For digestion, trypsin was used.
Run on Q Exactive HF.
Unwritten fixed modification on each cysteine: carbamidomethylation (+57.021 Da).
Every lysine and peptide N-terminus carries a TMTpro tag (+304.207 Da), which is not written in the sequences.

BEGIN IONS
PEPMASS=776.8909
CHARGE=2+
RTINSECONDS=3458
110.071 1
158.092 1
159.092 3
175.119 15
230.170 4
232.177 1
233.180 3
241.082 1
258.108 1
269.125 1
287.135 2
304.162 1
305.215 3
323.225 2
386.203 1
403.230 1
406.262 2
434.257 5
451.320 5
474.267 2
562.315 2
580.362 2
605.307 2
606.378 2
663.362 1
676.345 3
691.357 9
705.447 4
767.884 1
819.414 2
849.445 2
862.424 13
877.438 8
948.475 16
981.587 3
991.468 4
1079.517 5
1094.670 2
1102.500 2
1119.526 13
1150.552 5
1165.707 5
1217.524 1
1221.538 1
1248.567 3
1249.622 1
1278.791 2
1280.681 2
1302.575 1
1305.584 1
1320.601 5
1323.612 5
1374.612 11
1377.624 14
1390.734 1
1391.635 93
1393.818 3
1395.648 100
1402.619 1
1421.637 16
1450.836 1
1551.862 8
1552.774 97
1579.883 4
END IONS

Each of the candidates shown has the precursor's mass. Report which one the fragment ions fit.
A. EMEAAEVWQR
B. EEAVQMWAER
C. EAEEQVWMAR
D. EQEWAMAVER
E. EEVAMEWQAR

Answer: D, EQEWAMAVER.

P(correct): 99%
Marked peaks: 158.092 (y1-NH3), 159.092 (Imm-W), 175.119 (y1), 287.135 (y2-NH3), 304.162 (y2), 305.215 (intact tag), 386.203 (y3-NH3), 403.230 (y3), 406.262 (a1), 434.257 (b1), 474.267 (y4), 562.315 (b2), 605.307 (y5), 663.362 (a3), 676.345 (y6), 691.357 (b3), 767.884 (p-H2O^2+), 849.445 (a4), 862.424 (y7), 877.438 (b4), 948.475 (b5), 991.468 (y8), 1079.517 (b6), 1102.500 (y9-NH3), 1119.526 (y9), 1150.552 (b7), 1249.622 (b8), 1552.774 (p)